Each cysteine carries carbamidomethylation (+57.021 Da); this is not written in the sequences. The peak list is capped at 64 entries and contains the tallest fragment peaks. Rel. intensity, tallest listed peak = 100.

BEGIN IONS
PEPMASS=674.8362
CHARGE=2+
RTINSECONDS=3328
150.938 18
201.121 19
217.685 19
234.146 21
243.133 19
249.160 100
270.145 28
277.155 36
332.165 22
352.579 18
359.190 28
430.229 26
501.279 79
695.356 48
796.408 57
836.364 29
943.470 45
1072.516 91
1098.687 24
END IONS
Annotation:
ion	m/z
y4	501.279
y6	695.356
y7	796.408
y8	943.470
y9	1072.516
b2	277.155
a2	249.160
IE internal	243.133
Leading candidate: YIEFTGHPTQR
Conf.: high
Chemical formula: C61H89N17O18
Precursor error: +0.5 ppm
Matched intensity: 65%
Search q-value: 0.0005
From protein: cysteine desulfurase (nifS2, O66947)
Precursor neutral mass: 1347.658 Da
Residues whose order the peaks leave open: Y1-I2, G6-H7, P8-R11

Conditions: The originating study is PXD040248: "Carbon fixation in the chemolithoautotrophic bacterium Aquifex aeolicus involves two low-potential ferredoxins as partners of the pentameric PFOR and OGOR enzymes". The sample was taken from Aquifex aeolicus. Conditions of this sample: strain: VF5; material: cells; medium: SME mineral medium with thiosulfate under H2/CO2; time: late exponential phase; extract: total protein extract (5% SDS), S-Trap digestion. The peptides come from proteins digested with trypsin. Acquisition: HCD on Q Exactive.